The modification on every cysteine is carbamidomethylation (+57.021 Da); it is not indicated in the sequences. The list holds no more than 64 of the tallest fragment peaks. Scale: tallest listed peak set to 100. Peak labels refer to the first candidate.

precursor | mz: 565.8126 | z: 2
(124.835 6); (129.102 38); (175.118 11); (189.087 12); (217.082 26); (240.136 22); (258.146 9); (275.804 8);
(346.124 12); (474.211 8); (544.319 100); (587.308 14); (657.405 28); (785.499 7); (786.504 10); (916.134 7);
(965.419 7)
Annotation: 175.12 y1, 544.32 y5, 657.41 y6, 785.50 y7, 217.08 b2, 346.12 b3, 587.31 b5, 189.09 a2, 240.14 internal EK-H2O, 258.15 internal EK
ID: SEEKLPGSKR [0.99]
Molecular formula: C47H83N15O17; Theoretical neutral mass: 1129.6091 Da; Share of listed intensity explained: 74%; Observed mass: 1129.611 Da; Order taken from the database: S1-E2, P6-K9

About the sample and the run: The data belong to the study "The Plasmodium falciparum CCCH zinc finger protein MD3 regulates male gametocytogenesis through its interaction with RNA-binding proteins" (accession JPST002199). The study asks how the CCCH zinc finger protein MD3 controls male gametocyte development in Plasmodium falciparum. Proximity labelling (BioID) of MD3 in gametocytes, followed by mass spectrometry of the biotinylated proteins, was used to map its interaction network. Recorded for this sample: organism: Plasmodium falciparum. Protease used: trypsin. Peptide fragmentation: HCD.